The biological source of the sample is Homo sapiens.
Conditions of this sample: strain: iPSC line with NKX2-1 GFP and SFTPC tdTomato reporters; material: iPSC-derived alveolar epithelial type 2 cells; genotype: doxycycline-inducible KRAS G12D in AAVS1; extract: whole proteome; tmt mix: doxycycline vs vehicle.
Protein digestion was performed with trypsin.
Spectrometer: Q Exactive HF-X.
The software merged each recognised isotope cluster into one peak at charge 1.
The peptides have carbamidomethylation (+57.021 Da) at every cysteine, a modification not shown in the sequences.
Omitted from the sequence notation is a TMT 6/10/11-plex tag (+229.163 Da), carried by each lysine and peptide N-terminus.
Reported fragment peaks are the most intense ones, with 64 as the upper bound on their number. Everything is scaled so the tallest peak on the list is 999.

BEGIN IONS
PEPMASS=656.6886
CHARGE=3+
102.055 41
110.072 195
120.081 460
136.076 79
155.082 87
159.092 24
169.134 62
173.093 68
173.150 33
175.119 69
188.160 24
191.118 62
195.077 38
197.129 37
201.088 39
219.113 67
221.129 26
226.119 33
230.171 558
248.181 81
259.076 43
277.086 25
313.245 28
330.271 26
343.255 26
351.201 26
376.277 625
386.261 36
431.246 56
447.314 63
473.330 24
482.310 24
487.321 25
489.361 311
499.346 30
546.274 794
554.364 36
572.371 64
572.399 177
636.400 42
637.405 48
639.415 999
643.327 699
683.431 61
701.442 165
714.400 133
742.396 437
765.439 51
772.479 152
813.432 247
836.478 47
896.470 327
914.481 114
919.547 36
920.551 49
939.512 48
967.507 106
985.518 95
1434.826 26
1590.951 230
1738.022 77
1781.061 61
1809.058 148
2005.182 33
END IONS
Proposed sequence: SNDPVATAFAEM(ox)LK (99%)
Modifications: oxidation on M12; Elemental formula: C81[13C]8H144N18[15N]2O27S; Bonds covered: 12 of 13; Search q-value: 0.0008; Precursor neutral mass: 1967.044 Da; Order not shown by the fragments: S1-N2
Annotation: 102.055 (immonium E) | 120.081 (immonium F) | 155.082 (int(AT-H2O)) | 169.134 (int(PV-CO)) | 173.093 (int(AT)) | 191.118 (int(AF-CO)) | 197.129 (int(PV)) | 201.088 (int(AE)) | 219.113 (int(AF)) | 230.171 (cleaved tag) | 259.076 (int(EM(ox)-H2O)) | 277.086 (int(EM(ox))) | 376.277 (y1) | 431.246 (b2) | 489.361 (y2) | 546.274 (b3) | 572.399 (y3-CH4SO) | 636.400 (y3) | 643.327 (b4) | 701.442 (y4-CH4SO) | 714.400 (a5) | 742.396 (b5) | 765.439 (y4) | 772.479 (y5-CH4SO) | 813.432 (b6) | 836.478 (y5) | 896.470 (b7-H2O) | 914.481 (b7) | 919.547 (y6-CH4SO) | 967.507 (b8-H2O) | 985.518 (b8)